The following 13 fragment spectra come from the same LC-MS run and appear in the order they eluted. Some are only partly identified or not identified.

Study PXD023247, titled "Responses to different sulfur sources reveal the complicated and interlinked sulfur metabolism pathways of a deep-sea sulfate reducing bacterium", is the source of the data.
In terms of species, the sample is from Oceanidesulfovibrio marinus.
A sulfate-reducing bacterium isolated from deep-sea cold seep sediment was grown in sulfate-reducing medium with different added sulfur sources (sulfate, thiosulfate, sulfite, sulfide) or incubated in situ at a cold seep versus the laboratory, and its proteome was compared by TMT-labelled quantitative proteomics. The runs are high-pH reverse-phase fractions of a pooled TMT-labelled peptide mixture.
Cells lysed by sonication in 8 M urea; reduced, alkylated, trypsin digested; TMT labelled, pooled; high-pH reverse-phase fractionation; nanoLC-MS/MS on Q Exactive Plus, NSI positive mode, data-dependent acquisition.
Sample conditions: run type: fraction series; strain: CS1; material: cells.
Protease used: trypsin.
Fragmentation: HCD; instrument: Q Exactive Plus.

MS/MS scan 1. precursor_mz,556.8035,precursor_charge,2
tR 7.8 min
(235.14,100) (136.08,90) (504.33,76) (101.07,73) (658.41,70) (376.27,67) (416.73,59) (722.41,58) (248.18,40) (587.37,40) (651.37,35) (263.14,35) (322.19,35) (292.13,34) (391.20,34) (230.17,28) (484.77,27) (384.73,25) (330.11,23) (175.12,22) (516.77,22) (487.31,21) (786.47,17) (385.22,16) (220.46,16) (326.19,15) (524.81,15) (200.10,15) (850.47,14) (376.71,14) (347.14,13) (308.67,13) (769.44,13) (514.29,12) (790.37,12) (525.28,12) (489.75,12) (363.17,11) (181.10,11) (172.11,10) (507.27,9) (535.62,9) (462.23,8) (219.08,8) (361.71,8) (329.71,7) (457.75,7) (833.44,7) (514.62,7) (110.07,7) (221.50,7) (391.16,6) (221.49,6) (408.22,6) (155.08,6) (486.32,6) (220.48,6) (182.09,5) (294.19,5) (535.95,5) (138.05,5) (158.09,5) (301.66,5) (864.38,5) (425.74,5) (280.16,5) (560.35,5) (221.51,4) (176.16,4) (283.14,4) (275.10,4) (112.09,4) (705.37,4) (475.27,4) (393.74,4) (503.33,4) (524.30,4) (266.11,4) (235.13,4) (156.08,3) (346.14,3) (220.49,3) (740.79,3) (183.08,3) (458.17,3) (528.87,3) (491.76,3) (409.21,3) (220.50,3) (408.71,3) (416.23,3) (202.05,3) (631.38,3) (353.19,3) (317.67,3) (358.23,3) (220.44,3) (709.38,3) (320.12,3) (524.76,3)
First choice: VYQAM[Oxidation]QK[TMT6plex] (confidence 0.99)
Peak annotations:
  376.27 y1
  504.33 y2
  651.37 y3
  722.41 y4
  361.71 y4++
  850.47 y5
  425.74 y5++
  507.27 y6++
  263.14 b2
  391.20 b3
  462.23 b4
  486.32 y2-H2O
  487.31 y2-NH3
  587.37 y3-CH4SO
  658.41 y4-CH4SO
  705.37 y4-NH3
  329.71 y4-CH4SO++
  353.19 y4-NH3++
  786.47 y5-CH4SO
  833.44 y5-NH3
  393.74 y5-CH4SO++
  475.27 y6-CH4SO++
  235.14 a2
  347.14 int. QAM[Oxidation]
  363.17 int. YQA
  101.07 imm(Q)
  136.08 imm(Y)
  230.17 whole tag

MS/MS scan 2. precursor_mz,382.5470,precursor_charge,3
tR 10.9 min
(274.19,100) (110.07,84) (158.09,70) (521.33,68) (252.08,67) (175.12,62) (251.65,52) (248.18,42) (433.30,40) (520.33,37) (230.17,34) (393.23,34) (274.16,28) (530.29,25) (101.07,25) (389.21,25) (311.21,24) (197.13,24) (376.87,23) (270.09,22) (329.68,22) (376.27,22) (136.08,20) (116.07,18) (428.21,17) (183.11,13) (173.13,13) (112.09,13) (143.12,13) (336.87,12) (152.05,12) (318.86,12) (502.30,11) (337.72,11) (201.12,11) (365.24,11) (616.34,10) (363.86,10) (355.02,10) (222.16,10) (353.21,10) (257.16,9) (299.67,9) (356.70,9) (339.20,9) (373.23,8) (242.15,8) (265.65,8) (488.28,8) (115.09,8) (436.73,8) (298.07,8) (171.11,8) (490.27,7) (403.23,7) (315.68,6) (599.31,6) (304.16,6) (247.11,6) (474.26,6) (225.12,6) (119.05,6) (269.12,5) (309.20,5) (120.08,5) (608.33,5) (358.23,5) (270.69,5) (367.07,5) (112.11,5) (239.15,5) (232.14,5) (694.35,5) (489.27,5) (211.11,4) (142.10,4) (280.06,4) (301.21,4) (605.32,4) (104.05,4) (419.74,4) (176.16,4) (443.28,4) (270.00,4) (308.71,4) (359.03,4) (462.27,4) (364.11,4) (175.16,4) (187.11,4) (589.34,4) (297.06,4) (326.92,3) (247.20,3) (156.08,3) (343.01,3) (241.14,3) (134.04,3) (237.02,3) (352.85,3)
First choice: [TMT6plex]-YHQVDVR (confidence 0.99)
Peak annotations:
  175.12 y1
  274.19 y2
  389.21 y3
  488.28 y4
  616.34 y5
  393.23 b1
  530.29 b2
  265.65 b2++
  329.68 b3++
  436.73 b5++
  158.09 y1-NH3
  257.16 y2-NH3
  599.31 y5-NH3
  299.67 y5-H2O++
  428.21 b5-NH3++
  365.24 a1
  502.30 a2
  376.87 parent-NH3+++
  101.07 imm(Q)
  110.07 imm(H)
  112.09 imm(R-NH3)
  136.08 imm(Y)
  230.17 whole tag

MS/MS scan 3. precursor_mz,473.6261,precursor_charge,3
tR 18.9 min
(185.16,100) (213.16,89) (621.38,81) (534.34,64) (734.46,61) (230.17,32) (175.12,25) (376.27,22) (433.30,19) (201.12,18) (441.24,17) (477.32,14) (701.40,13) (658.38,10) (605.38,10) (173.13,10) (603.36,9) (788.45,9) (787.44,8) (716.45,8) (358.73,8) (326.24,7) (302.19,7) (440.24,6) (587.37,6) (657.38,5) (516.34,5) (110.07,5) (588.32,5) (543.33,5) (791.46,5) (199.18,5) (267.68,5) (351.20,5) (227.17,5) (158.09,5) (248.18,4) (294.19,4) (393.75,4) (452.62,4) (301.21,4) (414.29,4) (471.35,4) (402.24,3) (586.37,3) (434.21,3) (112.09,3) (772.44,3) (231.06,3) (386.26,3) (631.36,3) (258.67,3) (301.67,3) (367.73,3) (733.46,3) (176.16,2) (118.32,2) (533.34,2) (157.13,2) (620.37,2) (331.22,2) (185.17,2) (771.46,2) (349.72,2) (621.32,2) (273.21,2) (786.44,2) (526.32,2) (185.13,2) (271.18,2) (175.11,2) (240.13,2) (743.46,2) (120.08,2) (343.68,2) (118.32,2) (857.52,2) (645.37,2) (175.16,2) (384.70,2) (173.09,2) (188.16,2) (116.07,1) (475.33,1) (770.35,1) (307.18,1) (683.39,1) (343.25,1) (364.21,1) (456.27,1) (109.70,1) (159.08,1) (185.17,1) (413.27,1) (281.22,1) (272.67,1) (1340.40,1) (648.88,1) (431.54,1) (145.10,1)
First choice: LK[TMT6plex]DDLATGK[TMT6plex] (confidence 0.99)
Peak annotations:
  376.27 y1
  433.30 y2
  534.34 y3
  267.68 y3++
  605.38 y4
  471.35 b2
  586.37 b3
  701.40 b4
  351.20 b4++
  516.34 y3-H2O
  258.67 y3-H2O++
  587.37 y4-H2O
  294.19 y4-H2O++
  227.17 b2-H2O++
  683.39 b4-H2O
  588.32 int. K[TMT6plex]DD
  230.17 whole tag

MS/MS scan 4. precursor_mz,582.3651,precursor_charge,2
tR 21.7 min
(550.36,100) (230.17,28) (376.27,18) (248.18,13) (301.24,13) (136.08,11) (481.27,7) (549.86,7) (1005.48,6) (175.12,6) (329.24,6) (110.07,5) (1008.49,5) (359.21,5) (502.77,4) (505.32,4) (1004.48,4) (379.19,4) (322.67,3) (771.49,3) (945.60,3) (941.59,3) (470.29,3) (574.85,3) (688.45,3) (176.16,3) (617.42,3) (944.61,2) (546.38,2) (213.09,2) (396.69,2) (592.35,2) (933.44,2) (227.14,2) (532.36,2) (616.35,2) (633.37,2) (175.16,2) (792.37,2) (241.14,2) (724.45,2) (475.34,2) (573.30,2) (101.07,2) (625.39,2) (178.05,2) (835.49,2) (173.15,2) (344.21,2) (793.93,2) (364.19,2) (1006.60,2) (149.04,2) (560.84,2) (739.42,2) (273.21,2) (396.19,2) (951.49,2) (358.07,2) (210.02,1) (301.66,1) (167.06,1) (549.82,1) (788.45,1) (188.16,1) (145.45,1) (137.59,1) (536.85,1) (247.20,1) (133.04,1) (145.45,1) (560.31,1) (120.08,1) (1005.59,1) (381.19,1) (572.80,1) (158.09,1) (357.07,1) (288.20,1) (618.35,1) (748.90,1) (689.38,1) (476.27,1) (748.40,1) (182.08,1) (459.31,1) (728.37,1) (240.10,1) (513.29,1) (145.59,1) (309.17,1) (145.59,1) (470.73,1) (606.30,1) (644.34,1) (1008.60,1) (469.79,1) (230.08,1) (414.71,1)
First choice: [TMT6plex]-VM[Oxidation]AAAVK[TMT6plex] (confidence 0.85)
Peak annotations:
  376.27 y1
  475.34 y2
  546.38 y3
  617.42 y4
  688.45 y5
  835.49 y6
  329.24 b1
  476.27 b2
  618.35 b4
  689.38 b5
  788.45 b6
  771.49 y6-CH4SO
  625.39 b5-CH4SO
  724.45 b6-CH4SO
  301.24 a1
  550.36 parent-CH4SO++
  230.17 whole tag

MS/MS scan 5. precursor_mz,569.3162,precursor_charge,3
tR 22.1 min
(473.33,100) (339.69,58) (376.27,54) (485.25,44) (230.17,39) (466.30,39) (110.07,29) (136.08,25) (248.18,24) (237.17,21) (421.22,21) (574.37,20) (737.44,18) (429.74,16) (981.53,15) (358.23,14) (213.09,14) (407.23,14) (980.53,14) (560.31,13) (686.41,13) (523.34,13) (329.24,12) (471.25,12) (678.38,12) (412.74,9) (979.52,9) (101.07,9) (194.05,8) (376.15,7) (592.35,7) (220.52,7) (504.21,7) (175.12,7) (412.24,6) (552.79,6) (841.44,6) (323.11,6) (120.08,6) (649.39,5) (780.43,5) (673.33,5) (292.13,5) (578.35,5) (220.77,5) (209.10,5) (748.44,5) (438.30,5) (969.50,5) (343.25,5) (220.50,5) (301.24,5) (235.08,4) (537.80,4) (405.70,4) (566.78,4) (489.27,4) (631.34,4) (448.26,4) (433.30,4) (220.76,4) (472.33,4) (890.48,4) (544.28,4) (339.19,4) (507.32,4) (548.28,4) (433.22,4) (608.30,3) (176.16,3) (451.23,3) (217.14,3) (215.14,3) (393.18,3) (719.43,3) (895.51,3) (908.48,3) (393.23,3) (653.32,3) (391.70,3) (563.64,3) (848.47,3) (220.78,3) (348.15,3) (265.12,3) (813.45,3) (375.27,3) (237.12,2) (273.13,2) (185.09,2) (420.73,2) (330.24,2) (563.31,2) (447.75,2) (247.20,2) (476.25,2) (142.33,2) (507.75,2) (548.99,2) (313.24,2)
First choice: [TMT6plex]-VHPDYQYTPK[TMT6plex] (confidence 0.99)
Peak annotations:
  376.27 y1
  473.33 y2
  237.17 y2++
  574.37 y3
  737.44 y4
  329.24 b1
  466.30 b2
  678.38 b4
  339.69 b4++
  841.44 b5
  421.22 b5++
  969.50 b6
  485.25 b6++
  566.78 b7++
  719.43 y4-H2O
  848.47 y5-NH3
  476.25 b6-H2O++
  608.30 b8-H2O++
  301.24 a1
  438.30 a2
  813.45 a5
  563.31 parent-H2O+++
  563.64 parent-NH3+++
  185.09 int. PD-CO
  213.09 int. PD
  237.12 int. YT-CO
  265.12 int. YT
  292.13 int. YQ
  376.15 int. PDY
  393.18 int. QYT
  504.21 int. PDYQ
  101.07 imm(Q)
  110.07 imm(H)
  136.08 imm(Y)
  230.17 whole tag

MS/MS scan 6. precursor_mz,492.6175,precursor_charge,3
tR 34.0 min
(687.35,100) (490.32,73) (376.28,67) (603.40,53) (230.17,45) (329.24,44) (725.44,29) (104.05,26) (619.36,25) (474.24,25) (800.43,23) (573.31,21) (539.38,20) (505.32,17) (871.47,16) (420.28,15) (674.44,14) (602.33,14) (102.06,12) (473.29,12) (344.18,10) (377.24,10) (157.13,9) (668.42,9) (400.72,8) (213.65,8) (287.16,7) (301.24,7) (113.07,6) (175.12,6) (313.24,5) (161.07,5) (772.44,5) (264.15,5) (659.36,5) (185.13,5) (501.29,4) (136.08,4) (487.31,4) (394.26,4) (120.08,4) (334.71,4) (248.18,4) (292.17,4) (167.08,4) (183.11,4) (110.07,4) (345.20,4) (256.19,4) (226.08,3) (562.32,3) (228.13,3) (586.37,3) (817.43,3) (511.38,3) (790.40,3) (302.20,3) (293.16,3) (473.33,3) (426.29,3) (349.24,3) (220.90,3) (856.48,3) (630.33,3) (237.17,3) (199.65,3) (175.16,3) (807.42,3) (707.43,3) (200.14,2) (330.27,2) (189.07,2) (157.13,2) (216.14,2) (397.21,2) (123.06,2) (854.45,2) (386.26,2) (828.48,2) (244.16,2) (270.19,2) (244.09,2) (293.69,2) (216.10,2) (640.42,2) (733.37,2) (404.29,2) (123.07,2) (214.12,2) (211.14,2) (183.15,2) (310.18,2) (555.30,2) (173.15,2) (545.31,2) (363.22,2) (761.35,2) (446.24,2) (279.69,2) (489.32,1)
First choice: [TMT6plex]-VPLEGMNEK[TMT6plex] isolated at M+1 (confidence 0.99)
Peak annotations:
  376.28 y1
  505.32 y2
  619.36 y3
  310.18 y3++
  807.42 y5
  329.24 b1
  426.29 b2
  539.38 b3
  668.42 b4
  725.44 b5
  856.48 b6
  487.31 y2-H2O
  244.16 y2-H2O++
  602.33 y3-NH3
  733.37 y4-NH3
  790.40 y5-NH3
  707.43 b5-H2O
  301.24 a1
  511.38 a3
  640.42 a4
  828.48 a6
  397.21 int. PLEG
  102.06 imm(E)
  104.05 imm(M)
  230.17 whole tag

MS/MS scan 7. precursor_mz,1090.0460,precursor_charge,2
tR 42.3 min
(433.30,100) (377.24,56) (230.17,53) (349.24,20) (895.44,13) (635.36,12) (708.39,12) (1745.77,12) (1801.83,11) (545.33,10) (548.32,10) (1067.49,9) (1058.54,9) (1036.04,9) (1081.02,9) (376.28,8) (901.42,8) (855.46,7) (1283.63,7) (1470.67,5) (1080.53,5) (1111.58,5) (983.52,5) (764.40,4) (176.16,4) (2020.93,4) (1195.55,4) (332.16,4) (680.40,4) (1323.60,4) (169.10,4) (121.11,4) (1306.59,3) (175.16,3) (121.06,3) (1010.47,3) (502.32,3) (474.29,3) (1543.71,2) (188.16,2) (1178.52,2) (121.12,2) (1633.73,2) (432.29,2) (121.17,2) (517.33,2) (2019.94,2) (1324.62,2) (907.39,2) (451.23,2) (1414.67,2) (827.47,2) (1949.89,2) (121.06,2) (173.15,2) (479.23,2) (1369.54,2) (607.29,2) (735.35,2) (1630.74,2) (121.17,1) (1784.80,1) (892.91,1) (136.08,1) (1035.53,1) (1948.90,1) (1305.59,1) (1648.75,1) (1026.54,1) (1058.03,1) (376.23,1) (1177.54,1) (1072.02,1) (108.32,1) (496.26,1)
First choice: [TMT6plex]-FPAYFQQGDMESN[Deamidated]GK[TMT6plex] isolated at M+1 (confidence 0.90)
Peak annotations:
  376.28 y1
  433.30 y2
  548.32 y3
  635.36 y4
  764.40 y5
  895.44 y6
  1010.47 y7
  1067.49 y8
  1195.55 y9
  1323.60 y10
  1470.67 y11
  1633.73 y12
  1801.83 y14
  901.42 y14++
  377.24 b1
  474.29 b2
  545.33 b3
  708.39 b4
  855.46 b5
  983.52 b6
  1111.58 b7
  1283.63 b9
  1414.67 b10
  1543.71 b11
  1630.74 b12
  1745.77 b13
  1177.54 y9-H2O
  1178.52 y9-NH3
  1305.59 y10-H2O
  1306.59 y10-NH3
  892.91 y14-NH3++
  349.24 a1
  517.33 a3
  680.40 a4
  827.47 a5
  1080.53 parent-H2O++
  1081.02 parent-NH3++
  169.10 int. PA
  332.16 int. PAY
  479.23 int. PAYF
  607.29 int. PAYFQ
  735.35 int. PAYFQQ
  136.08 imm(Y)
  230.17 whole tag

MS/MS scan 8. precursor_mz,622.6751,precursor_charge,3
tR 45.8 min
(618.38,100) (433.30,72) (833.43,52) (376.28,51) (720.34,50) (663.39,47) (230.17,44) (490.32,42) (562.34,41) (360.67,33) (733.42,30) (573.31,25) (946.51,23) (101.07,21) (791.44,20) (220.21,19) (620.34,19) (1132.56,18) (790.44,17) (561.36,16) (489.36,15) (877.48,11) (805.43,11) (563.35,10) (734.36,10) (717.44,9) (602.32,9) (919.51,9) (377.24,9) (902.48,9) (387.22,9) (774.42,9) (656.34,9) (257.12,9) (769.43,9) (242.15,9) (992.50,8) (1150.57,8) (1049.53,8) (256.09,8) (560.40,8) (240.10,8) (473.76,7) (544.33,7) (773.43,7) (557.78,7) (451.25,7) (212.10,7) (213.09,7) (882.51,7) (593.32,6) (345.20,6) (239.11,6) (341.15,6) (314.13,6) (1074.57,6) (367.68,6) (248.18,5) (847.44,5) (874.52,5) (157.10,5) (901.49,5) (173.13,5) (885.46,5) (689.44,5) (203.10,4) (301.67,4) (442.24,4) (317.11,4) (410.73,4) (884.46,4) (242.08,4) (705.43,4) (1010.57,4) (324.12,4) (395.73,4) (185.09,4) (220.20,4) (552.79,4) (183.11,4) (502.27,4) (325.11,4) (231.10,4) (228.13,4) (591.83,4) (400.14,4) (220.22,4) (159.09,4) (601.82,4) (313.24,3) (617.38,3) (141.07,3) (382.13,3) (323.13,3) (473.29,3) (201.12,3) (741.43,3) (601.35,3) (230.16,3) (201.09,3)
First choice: [TMT6plex]-DLDM[Oxidation]LLQQTEGK[TMT6plex] isolated at M+1 (confidence 0.99)
Peak annotations:
  376.28 y1
  433.30 y2
  562.34 y3
  663.39 y4
  791.44 y5
  919.51 y6
  345.20 b1
  573.31 b3
  720.34 b4
  833.43 b5
  946.51 b6
  1074.57 b7
  544.33 y3-H2O
  773.43 y5-H2O
  774.42 y5-NH3
  387.22 y5-H2O++
  901.49 y6-H2O
  902.48 y6-NH3
  451.25 y6-H2O++
  656.34 b4-CH4SO
  769.43 b5-CH4SO
  882.51 b6-CH4SO
  1010.57 b7-CH4SO
  805.43 a5
  502.27 int. M[Oxidation]LLQ
  101.07 imm(Q)
  230.17 whole tag

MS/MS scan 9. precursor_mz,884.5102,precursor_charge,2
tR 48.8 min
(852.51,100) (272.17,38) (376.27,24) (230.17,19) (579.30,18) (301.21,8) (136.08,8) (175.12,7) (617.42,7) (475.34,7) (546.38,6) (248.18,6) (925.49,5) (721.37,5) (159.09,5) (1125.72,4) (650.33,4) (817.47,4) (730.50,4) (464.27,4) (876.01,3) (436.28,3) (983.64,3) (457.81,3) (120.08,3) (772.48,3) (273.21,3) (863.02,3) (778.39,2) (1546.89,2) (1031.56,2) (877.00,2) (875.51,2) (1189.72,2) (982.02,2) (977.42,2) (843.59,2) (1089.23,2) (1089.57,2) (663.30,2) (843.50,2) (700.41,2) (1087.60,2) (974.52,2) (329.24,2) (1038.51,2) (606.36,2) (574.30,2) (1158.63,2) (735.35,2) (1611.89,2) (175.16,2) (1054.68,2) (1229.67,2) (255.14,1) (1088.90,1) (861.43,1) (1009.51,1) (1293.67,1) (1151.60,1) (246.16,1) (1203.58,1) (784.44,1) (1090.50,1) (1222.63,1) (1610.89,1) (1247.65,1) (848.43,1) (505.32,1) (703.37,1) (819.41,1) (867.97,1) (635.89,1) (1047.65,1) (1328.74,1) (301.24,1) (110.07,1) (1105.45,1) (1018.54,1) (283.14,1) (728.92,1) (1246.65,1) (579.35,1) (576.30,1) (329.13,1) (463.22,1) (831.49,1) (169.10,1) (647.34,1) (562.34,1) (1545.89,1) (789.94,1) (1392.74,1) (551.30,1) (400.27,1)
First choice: [TMT6plex]-AYDAAGM[Oxidation]LLAAVK[TMT6plex] (confidence 0.99)
Peak annotations:
  376.27 y1
  475.34 y2
  546.38 y3
  617.42 y4
  730.50 y5
  843.59 y6
  1047.65 y8
  1189.72 y10
  301.21 b1
  464.27 b2
  579.30 b3
  650.33 b4
  721.37 b5
  778.39 b6
  1038.51 b8
  1151.60 b9
  1222.63 b10
  1293.67 b11
  1392.74 b12
  983.64 y8-CH4SO
  1054.68 y9-CH4SO
  1125.72 y10-CH4SO
  861.43 b7-CH4SO
  974.52 b8-CH4SO
  1087.60 b9-CH4SO
  1158.63 b10-CH4SO
  1229.67 b11-CH4SO
  1328.74 b12-CH4SO
  273.21 a1
  436.28 a2
  551.30 a3
  852.51 parent-CH4SO++
  875.51 parent-H2O++
  136.08 imm(Y)
  230.17 whole tag
  876.01 parent-H2O++ M+1

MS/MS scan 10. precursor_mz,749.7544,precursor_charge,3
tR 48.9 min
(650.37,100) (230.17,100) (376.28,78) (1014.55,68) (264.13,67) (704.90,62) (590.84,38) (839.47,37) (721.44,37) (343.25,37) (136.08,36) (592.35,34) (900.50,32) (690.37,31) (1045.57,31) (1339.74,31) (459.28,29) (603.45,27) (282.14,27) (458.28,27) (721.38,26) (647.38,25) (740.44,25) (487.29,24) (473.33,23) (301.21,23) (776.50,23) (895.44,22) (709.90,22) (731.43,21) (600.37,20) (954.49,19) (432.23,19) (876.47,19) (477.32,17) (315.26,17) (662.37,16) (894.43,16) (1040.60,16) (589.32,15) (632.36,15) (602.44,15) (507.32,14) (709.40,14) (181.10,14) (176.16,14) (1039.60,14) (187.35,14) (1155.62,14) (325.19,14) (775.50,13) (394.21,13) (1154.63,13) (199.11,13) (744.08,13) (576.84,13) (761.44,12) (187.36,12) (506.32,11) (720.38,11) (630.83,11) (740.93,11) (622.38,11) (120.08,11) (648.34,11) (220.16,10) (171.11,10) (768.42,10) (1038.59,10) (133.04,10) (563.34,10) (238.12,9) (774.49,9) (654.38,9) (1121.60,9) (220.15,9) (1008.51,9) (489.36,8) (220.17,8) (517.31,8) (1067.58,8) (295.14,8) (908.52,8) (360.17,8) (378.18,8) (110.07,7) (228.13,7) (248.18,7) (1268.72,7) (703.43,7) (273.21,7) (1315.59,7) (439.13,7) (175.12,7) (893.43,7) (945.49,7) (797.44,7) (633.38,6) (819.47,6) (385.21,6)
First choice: [TMT6plex]-SDK[TMT6plex]PFFIN[Deamidated]ANFMK[TMT6plex] (confidence 0.99)
Peak annotations:
  376.28 y1
  507.32 y2
  654.38 y3
  768.42 y4
  839.47 y5
  954.49 y6
  1067.58 y7
  908.52 y11++
  432.23 b2
  517.31 b5++
  590.84 b6++
  647.38 b7++
  704.90 b8++
  797.44 b10++
  721.38 y10-NH3++
  744.08 parent-NH3+++
  120.08 imm(F)
  230.17 whole tag

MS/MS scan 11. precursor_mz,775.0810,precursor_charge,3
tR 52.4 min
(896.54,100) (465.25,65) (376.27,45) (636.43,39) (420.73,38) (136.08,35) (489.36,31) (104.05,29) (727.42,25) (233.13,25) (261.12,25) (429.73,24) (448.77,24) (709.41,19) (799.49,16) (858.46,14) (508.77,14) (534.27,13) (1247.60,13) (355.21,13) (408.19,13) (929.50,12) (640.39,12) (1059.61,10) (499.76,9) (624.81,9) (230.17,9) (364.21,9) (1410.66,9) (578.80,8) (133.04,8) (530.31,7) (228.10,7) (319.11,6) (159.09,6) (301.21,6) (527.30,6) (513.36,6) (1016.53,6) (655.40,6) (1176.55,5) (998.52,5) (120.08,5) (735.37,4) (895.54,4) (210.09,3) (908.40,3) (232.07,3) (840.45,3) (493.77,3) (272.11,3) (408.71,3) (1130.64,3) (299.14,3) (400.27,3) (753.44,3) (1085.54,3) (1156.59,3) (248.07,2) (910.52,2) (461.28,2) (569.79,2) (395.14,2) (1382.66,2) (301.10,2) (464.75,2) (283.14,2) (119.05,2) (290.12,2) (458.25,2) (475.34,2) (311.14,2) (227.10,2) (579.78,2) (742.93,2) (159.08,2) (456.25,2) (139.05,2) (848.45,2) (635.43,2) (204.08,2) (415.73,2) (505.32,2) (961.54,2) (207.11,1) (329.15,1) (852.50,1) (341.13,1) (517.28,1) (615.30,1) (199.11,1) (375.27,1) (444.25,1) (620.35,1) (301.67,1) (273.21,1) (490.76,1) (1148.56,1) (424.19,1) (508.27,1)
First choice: [TMT6plex]-THSNFVAFDILLDDEK[TMT6plex] isolated at M+1 (confidence 0.65)
Peak annotations:
  376.27 y1
  505.32 y2
  620.35 y3
  735.37 y4
  848.45 y5
  961.54 y6
  408.71 b5++
  458.25 b6++
  493.77 b7++
  624.81 b9++
  301.67 y3-H2O++
  120.08 imm(F)
  230.17 whole tag

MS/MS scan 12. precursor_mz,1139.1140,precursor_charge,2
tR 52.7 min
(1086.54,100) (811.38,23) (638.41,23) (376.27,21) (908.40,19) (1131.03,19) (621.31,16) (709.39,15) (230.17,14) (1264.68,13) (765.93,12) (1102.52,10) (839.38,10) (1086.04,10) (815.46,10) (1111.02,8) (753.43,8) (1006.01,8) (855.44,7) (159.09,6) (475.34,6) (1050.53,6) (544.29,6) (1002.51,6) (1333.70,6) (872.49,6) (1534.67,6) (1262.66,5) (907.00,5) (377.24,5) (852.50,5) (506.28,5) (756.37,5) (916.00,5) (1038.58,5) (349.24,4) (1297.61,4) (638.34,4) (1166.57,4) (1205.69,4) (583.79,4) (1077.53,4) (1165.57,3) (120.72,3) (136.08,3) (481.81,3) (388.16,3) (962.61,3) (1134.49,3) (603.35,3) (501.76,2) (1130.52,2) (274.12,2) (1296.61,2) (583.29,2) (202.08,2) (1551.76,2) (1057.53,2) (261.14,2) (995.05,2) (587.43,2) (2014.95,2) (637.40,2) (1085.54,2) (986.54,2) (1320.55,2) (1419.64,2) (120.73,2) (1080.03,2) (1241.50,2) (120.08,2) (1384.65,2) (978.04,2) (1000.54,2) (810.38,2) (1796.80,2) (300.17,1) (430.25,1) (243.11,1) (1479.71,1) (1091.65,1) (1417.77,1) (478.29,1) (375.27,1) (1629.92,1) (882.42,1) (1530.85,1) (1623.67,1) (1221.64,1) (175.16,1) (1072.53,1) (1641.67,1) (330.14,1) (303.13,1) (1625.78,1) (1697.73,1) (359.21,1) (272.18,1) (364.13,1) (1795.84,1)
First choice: [TMT6plex]-K[TMT6plex]FIDENPDLVNSWLQ[Deamidated] (confidence 0.65)
Peak annotations:
  261.14 y2
  1072.53 y9
  587.43 b1
  962.61 b4
  1091.65 b5
  1205.69 b6
  1417.77 b8
  709.39 b8++
  1530.85 b9
  765.93 b9++
  1629.92 b10
  815.46 b10++
  872.49 b11++
  916.00 b12++
  1297.61 y11-H2O
  907.00 b12-H2O++
  120.08 imm(F)
  159.09 imm(W)
  230.17 whole tag

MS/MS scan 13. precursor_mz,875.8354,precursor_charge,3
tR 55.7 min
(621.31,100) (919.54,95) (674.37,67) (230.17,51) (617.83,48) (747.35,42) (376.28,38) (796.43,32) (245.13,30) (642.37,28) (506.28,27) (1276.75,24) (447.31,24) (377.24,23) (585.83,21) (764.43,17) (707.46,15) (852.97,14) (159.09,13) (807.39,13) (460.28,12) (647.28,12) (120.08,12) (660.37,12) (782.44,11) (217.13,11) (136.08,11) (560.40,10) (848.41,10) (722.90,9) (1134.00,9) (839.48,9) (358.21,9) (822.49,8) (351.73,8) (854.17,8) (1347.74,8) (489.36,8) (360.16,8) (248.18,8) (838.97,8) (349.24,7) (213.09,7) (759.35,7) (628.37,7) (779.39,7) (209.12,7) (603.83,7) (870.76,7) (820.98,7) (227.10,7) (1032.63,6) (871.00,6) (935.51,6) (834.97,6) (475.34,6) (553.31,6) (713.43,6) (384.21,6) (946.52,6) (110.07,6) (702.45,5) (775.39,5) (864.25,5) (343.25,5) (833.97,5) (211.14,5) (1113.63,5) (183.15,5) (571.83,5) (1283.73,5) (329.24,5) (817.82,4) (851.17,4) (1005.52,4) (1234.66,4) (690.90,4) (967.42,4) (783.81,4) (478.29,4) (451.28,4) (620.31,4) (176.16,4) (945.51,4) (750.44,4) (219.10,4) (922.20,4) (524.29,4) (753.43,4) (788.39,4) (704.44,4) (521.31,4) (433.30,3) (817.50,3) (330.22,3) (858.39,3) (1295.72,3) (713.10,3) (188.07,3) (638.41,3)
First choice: [TMT6plex]-K[TMT6plex]DAQGM[Oxidation]ELPFIPDFLAK[TMT6plex] isolated at M+2 (confidence 0.99)
Peak annotations:
  376.28 y1
  447.31 y2
  560.40 y3
  707.46 y4
  822.49 y5
  919.54 y6
  460.28 y6++
  1032.63 y7
  1276.75 y9
  702.45 b2
  351.73 b2++
  451.28 b4++
  553.31 b6++
  617.83 b7++
  1347.74 b8
  674.37 b8++
  722.90 b9++
  796.43 b10++
  852.97 b11++
  1283.73 b8-CH4SO
  358.21 int. LPF
  360.16 int. PDF
  120.08 imm(F)
  230.17 whole tag